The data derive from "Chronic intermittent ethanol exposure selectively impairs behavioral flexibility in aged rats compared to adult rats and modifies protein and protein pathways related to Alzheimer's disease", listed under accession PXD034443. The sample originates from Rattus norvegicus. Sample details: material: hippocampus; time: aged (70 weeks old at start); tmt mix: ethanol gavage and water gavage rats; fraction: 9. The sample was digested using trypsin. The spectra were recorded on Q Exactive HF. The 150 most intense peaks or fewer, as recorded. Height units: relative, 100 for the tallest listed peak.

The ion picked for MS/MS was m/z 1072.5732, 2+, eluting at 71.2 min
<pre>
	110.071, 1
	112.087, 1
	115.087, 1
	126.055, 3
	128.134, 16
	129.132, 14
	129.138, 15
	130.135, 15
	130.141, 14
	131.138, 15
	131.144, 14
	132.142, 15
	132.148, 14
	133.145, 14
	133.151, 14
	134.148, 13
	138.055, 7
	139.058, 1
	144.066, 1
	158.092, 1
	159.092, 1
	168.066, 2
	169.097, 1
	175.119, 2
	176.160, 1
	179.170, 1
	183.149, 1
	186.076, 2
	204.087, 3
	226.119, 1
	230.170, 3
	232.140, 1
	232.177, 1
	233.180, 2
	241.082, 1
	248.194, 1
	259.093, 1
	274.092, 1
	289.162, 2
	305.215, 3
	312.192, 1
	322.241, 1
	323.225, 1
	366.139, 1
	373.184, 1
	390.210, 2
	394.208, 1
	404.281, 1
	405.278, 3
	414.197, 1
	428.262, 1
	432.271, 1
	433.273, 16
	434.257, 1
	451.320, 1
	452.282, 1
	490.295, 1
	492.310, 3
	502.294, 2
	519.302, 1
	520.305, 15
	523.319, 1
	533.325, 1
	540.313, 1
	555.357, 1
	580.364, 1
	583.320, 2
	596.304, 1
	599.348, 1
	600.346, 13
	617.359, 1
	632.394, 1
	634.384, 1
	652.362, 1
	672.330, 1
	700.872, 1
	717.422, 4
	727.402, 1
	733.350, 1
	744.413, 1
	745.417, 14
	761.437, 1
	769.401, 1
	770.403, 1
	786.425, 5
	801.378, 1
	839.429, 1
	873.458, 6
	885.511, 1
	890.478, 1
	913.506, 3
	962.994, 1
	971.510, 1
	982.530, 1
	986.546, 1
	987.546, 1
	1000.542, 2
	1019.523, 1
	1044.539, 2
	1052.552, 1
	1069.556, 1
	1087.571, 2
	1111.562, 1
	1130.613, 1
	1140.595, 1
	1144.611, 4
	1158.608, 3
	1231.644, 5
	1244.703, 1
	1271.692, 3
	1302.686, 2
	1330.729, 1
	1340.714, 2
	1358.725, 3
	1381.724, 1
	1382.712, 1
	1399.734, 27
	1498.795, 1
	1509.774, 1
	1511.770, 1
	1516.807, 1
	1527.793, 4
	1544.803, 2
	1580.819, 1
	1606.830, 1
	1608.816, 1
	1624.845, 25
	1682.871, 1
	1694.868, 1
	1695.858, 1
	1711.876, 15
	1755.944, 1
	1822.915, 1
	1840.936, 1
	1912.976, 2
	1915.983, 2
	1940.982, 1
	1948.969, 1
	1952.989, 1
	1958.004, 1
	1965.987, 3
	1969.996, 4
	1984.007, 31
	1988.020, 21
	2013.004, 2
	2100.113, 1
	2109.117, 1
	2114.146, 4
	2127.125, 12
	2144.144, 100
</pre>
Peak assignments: precursor 2144.144 | y14 1399.734 | y16 1624.845 | b1 433.273 | reporter 128.134 | reporter 130.135 | reporter 131.138 | y17 1711.876 | reporter 132.142 | b2 520.305 | reporter 129.138 | reporter 131.144 | reporter 129.132 | reporter 132.148 | reporter 133.151 | reporter 130.141 | reporter 133.145 | b4 745.417 | reporter 134.148 | y6 600.346 | y8 873.458 | y12 1231.644 | y7 786.425 | y15 1527.793 | a4 717.422 | y11 1144.611 | a1 405.278 | b10 1271.692 | b11 1358.725 | cleaved tag 305.215 | b6 913.506 | a2 492.310 | b9 1158.608 | y6-NH3 583.320 | y4 390.210 | y1 175.119 | b11-H2O 1340.714 | b12 1544.803 | y13 1302.686 | y3 289.162 | b7 1000.542 | b2-H2O 502.294 | b8 1087.571 | y9 iso1 987.546 | y9 986.546 | a12 1516.807 | b9-H2O 1140.595 | y15-H2O 1509.774 | int PQ 226.119 | y14-NH3 1382.712 | imm. W 159.092 | y16-H2O 1606.830 | b17-NH3 1952.989 | a6 885.511 | y4-NH3 373.184 | b8-H2O 1069.556 | y14-H2O 1381.724 | int PIT 312.192 | y7-NH3 769.401 | imm. R-NH3 112.087 | y1-NH3 158.092 | y2 232.140 | b3-H2O 599.348 | a9 1130.613 | int PA 169.097 | a11 1330.729 | b7-H2O 982.530 | b3 617.359 | int PQPA 394.208 | int PASSA 414.197 | b4-H2O 727.402
Best match: [TMTpro]-QSPQPASSALSWPITGGR
Confidence: 99%
Mods: a TMTpro tag on the N-terminus
Elemental formula: C88[13C]7H151N25[15N]2O29
Calculated mass: 2143.1347 Da
Mass error: -1.3 ppm
Bond coverage: 16 of 17
Source protein: Lethal(2) giant larvae protein homolog 1 (Llgl1, Q8K4K5)
Position in protein: 418-435
Taxon: Rattus norvegicus
Order not fixed by the main ion series: P13-I14